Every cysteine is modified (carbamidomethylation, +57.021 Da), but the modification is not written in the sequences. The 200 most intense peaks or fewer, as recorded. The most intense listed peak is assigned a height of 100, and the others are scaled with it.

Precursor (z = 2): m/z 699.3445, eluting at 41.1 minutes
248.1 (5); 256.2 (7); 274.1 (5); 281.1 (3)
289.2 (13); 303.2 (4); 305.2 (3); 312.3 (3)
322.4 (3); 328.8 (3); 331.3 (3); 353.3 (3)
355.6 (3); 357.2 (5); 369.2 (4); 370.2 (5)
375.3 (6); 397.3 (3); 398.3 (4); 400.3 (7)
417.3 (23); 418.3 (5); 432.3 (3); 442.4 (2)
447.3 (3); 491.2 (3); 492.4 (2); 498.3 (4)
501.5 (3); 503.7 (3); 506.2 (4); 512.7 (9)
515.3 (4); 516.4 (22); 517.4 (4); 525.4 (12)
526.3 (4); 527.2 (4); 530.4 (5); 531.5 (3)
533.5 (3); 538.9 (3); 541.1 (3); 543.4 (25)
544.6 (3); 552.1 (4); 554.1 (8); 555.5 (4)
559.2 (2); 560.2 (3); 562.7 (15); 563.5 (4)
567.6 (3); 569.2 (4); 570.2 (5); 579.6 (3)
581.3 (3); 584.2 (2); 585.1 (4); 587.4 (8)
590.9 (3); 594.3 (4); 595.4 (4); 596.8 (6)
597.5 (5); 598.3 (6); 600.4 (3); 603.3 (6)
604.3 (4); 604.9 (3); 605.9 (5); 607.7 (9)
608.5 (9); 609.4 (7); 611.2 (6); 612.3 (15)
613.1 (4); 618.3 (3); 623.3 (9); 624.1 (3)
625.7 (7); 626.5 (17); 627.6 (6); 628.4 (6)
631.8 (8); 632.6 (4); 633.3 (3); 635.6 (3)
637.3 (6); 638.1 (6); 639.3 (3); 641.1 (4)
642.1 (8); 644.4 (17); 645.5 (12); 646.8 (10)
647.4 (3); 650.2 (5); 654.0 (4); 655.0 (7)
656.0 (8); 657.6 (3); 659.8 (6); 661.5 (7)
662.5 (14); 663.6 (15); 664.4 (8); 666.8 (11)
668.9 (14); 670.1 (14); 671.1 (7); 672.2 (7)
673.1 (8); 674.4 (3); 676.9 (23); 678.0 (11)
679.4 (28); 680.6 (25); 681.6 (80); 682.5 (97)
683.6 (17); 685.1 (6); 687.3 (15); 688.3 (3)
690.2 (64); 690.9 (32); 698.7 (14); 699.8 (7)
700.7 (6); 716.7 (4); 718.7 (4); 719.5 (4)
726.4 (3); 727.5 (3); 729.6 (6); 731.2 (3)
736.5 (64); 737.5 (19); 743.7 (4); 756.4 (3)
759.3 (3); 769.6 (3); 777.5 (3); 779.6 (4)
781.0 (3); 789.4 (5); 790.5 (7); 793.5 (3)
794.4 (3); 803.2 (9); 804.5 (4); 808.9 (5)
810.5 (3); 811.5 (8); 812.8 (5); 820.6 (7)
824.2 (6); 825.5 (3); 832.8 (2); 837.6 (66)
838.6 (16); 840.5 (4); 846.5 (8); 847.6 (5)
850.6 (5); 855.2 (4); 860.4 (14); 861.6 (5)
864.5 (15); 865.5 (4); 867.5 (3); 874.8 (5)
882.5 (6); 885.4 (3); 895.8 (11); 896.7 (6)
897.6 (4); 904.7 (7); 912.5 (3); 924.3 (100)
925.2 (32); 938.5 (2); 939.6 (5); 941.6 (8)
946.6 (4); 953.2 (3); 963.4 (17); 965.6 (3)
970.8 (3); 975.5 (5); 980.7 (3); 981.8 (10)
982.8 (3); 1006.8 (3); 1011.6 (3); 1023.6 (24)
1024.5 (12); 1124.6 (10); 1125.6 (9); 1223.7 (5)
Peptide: SSVTWTGYVQNR (very high, 99%)
Mods: none
Chemical formula: C61H92N18O20
Mass error: +0.7 ppm
Matched intensity: 26%
Cleavages seen: 9 of 11
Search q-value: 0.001
Order not shown by the fragments: S2-V3, N11-R12
Marked peaks: 289.2 is y2; 417.3 is y3; 516.4 is y4; 679.4 is y5; 736.5 is y6; 837.6 is y7; 1023.6 is y8; 1124.6 is y9; 656.0 is y11++; 375.3 is b4; 882.5 is b8; 256.2 is b3-H2O; 357.2 is b4-H2O; 543.4 is b5-H2O; 644.4 is b6-H2O; 864.5 is b8-H2O; 690.2 is precursor-H2O++; 418.3 is y3 isotope; 517.4 is y4 isotope; 544.6 is b5-H2O isotope; 737.5 is y6 isotope; 838.6 is y7 isotope; 865.5 is b8-H2O isotope; 1024.5 is y8 isotope

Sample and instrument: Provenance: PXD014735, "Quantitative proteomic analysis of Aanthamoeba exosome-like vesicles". Organism(s): Acanthamoeba castellanii. Sample conditions: strain: ATCC 30010; material: extracellular vesicles from culture supernatant; medium: PYG medium (proteose peptone yeast extract glucose); extract: exosome-like vesicle protein, trypsin digest, desalted. Digestion was done with trypsin. MS instrument: LTQ Orbitrap | fragmentation: CID. Low-resolution MS/MS; allow 0.5 m/z on fragment masses.